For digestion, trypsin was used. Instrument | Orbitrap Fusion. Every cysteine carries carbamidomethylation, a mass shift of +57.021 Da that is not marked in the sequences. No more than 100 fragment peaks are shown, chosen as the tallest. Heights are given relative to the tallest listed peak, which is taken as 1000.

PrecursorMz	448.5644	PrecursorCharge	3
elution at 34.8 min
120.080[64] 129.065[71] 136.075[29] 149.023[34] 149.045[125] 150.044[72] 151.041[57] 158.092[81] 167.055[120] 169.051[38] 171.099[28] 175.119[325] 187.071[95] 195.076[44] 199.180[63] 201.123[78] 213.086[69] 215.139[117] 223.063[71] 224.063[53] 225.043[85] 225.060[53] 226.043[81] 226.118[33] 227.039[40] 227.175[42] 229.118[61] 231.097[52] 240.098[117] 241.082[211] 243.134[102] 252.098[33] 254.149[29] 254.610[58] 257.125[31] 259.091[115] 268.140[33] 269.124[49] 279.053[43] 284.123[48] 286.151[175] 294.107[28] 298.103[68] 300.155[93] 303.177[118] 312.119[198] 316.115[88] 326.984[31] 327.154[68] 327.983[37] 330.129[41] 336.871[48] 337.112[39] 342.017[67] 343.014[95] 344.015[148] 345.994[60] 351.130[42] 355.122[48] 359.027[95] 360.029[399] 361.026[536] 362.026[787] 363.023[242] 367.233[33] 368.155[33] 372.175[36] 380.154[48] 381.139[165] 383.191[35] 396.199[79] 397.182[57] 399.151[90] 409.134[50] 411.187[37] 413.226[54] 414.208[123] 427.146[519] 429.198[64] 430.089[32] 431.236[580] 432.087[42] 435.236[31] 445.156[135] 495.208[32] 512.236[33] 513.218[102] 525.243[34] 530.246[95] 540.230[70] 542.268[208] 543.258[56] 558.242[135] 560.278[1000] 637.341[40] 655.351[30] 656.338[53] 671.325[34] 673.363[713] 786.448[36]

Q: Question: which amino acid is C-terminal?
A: Arginine, i.e. R.

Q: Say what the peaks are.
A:
175.119 → y1 +R
303.177 → y2 +Q
431.236 → y3 +Q
560.278 → y4 +E
673.363 → y5 +L
786.448 → y6 +L
259.091 → b2 +EE
330.129 → b3 +A
445.156 → b4 +D
558.242 → b5 +L
671.325 → b6 +L
158.092 → y1-17
286.151 → y2-17
413.226 → y3-18
414.208 → y3-17
542.268 → y4-18
655.351 → y5-18
656.338 → y5-17
241.082 → b2-18
312.119 → b3-18
427.146 → b4-18
540.230 → b5-18
231.097 → a2
530.246 → a5
187.071 → int AD
199.180 → int LL-28
201.123 → int DL-28
215.139 → int LE-28
227.175 → int LL
229.118 → int DL
243.134 → int LE
257.125 → int QQ
298.103 → int EAD-18
300.155 → int ADL
316.115 → int EAD
429.198 → int EADL

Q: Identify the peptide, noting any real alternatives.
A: EEADLLLEQQR, 0.99

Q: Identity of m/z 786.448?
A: m/z 786.448 is due to y6, that is, the last 6 residues (LLEQQR), charge 1+.

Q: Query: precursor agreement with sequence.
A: Calculated m/z 448.5649 implies an error of -1.1 ppm.